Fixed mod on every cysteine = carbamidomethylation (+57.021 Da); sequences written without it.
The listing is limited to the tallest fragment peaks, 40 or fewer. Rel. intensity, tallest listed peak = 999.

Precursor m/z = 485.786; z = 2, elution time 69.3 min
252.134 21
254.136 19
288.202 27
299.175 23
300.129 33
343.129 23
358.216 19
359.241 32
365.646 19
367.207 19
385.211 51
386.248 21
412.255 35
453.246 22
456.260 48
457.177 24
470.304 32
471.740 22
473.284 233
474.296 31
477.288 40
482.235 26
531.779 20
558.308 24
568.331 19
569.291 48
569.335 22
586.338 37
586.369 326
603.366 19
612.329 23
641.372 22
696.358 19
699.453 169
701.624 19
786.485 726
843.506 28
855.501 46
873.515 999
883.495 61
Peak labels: 288.202 y2, 359.241 y3, 473.284 y4, 586.369 y5, 699.453 y6, 786.485 y7, 873.515 y8, 385.211 b4, 456.260 y4-NH3, 855.501 y8-H2O, 412.255 internal LLNA
Sequences that fit:
- PSSLLNALR, 0.50
- PSSLINALR, 0.50
Leucine and isoleucine cannot be told apart here.

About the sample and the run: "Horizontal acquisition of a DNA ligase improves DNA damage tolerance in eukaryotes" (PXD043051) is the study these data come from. Organism: Adineta vaga. Bdelloid rotifer Adineta vaga was exposed to X-ray radiation and its soluble proteome was compared with non-irradiated animals at several times after irradiation. The aim was to find proteins induced by ionizing radiation, such as a horizontally acquired DNA ligase. Sample details: material: whole animal soluble protein extract. Proteins were subjected to digestion with trypsin. Mass spectrometer used: timsTOF Pro.